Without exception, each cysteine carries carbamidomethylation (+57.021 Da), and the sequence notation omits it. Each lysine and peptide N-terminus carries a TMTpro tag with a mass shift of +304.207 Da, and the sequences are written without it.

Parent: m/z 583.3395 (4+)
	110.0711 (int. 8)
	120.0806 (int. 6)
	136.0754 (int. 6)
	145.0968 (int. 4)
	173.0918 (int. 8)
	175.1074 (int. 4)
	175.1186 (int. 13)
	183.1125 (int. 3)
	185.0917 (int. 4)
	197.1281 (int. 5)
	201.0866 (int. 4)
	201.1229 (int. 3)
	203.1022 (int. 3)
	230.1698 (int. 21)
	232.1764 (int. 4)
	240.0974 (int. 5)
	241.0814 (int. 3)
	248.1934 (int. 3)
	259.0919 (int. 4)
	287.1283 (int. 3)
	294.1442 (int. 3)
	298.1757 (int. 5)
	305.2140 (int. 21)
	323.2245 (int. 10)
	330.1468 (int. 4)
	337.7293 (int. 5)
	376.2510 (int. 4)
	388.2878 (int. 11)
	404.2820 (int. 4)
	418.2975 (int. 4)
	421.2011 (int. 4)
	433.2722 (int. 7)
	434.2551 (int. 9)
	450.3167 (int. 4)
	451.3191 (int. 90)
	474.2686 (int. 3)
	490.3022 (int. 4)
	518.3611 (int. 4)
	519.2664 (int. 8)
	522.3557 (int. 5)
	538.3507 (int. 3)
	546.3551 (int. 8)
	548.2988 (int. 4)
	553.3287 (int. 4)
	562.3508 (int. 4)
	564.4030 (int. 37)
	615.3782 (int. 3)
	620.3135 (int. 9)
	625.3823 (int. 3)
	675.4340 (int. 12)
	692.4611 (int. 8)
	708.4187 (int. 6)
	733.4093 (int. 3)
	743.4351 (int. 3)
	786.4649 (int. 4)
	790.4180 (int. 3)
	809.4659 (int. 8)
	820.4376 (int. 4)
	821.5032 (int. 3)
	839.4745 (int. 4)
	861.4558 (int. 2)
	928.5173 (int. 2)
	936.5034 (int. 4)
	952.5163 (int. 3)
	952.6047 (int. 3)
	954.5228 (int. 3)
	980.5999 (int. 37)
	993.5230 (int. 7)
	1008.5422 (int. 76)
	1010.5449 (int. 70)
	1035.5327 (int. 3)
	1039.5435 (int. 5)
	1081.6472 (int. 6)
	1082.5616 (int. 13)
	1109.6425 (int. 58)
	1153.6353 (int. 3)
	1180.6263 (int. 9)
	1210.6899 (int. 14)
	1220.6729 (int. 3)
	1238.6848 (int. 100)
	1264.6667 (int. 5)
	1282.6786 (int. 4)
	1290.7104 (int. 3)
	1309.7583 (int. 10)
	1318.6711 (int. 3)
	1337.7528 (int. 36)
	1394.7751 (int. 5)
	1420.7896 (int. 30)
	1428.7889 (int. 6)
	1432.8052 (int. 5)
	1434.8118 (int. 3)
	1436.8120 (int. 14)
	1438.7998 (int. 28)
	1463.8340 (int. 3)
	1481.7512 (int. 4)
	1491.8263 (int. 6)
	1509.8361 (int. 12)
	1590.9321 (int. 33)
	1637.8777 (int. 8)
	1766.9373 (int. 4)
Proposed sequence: ENKEEVTAEQLK (prob. 99%)
Precursor mass error: -0.9 ppm
Intensity explained: 51%
Cleavages seen: 11 of 11
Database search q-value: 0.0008
Protein's organism: Mus musculus
Measured neutral mass: 2329.329 Da
Stretches of unproven order: none
Fragment annotation: 1238.6848 b5; 451.3191 y1; 1109.6425 b4; 564.4030 y2; 980.5999 b3; 1337.7528 b6; 1420.7896 b7-H2O; 1438.7998 b7; 305.2140 cleaved tag; 1210.6899 a5; 1509.8361 b8; 675.4340 y3-NH3; 1309.7583 a6; 434.2551 b1; 692.4611 y3; 173.0918 internal TA; 1491.8263 b8-H2O; 1081.6472 a4; 1766.9373 b10; 201.0866 internal AE; 562.3508 internal KE; 548.2988 b2; 259.0919 internal EE; 145.0968 internal TA-CO; 1220.6729 b5-H2O; 952.6047 a3; 241.0814 internal EE-H2O; 183.1125 internal VT-H2O; 201.1229 internal VT; 821.5032 y4

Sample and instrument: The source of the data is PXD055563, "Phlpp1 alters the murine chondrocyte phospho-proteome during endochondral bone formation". Sample organism: Mus musculus. Cleaved with trypsin. The instrument used was Orbitrap Fusion Lumos.